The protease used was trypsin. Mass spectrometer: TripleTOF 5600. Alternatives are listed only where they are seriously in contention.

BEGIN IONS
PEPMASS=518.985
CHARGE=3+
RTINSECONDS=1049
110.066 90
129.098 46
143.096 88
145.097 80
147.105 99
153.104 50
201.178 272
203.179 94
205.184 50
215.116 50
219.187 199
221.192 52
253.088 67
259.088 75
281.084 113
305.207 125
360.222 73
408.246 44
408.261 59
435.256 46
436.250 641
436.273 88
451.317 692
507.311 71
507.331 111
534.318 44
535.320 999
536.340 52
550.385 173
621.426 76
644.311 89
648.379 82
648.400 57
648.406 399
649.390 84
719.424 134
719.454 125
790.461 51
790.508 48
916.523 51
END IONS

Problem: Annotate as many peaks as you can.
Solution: a1 = 408.261 | b1 = 436.250 | y1 = 451.317 | a2 = 507.331 | b2 = 535.320 | y2 = 550.385 | y3 = 621.426 | b3 = 648.406 | b4 = 719.454 | b7-18 = 916.523

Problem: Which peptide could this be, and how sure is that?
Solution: [iTRAQ8plex]-MVIAASGAVK[iTRAQ8plex]
Confidence: 99%
Could also be: none close